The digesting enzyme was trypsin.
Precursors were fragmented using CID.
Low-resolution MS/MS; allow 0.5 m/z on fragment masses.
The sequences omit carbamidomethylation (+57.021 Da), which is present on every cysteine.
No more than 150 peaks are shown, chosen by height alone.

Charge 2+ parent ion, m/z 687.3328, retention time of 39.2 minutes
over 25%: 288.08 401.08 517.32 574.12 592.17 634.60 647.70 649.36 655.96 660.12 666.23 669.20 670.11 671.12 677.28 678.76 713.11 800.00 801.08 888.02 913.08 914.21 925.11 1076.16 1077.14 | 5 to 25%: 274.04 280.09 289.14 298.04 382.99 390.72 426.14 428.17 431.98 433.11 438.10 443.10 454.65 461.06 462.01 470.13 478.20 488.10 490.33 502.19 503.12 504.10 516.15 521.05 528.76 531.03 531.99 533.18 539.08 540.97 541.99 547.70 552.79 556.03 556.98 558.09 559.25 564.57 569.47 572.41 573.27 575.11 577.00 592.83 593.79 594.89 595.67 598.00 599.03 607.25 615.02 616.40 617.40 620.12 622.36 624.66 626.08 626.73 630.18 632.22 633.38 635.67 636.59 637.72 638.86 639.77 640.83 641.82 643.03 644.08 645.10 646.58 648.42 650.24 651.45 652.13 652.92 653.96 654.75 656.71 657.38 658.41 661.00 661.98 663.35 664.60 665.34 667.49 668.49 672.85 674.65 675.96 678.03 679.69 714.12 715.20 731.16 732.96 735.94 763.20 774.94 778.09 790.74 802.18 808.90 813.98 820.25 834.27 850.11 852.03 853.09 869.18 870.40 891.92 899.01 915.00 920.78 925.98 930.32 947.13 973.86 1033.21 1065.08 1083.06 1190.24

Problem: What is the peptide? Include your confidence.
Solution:
1) SPLYISGDSYSGK	0.99

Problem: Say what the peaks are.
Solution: 298.04 = b(3), 461.06 = b(4), 540.97 = y(5), 541.99 = y(5) isotope, 556.03 = b(5)-H2O, 574.12 = b(5), 575.11 = b(5) isotope, 655.96 = y(6), 678.03 = prec-H2O²⁺, 713.11 = y(7), 714.12 = y(7) isotope, 800.00 = y(8), 801.08 = y(8) isotope, 913.08 = y(9), 914.21 = y(9) isotope, 1076.16 = y(10), 1077.14 = y(10) isotope, 1083.06 = b(10)

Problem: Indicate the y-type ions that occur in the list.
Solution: y5, y6, y7, y8, y9 and y10.

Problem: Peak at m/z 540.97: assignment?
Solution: Assignment for m/z 540.97: y(5), i.e. the last 5 residues (SYSGK), charge 1+.

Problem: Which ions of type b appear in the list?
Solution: b3, b4, b5 and b10.

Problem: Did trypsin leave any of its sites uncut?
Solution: No site was missed.